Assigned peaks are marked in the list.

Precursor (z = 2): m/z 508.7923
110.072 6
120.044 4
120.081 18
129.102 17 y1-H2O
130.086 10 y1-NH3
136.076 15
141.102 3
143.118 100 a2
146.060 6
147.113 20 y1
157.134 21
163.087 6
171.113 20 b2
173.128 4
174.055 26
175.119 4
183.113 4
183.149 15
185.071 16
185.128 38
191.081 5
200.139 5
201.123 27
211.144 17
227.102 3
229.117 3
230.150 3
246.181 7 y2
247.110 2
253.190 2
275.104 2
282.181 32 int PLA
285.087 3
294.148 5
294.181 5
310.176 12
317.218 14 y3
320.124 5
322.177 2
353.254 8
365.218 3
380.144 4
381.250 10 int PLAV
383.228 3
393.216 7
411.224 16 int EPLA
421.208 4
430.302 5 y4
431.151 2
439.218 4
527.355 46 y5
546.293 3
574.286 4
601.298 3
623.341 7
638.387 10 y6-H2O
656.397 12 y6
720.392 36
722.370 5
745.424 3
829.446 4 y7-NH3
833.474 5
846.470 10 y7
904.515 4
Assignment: GIW[+3.9949]EPLAVK [highly likely, 90%]
Precursor mass error: -0.2 ppm
Share of listed intensity explained: 46%
Bonds covered: 7 of 8
Measured neutral mass: 1015.570 Da
Stretches of unproven order: G1-I2

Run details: Species in the dataset: Spodoptera frugiperda and Trichoplusia ni. Recorded for this sample: strain: Sf21; material: cells; extract: tryptic peptides, high pH reversed-phase prefractionated; method: MaxQuant Andromeda peak list, HCD FTMS. Digestion of the proteins employed trypsin. Multiply charged fragments may be listed at their singly charged m/z, since the data were charge-deconvoluted.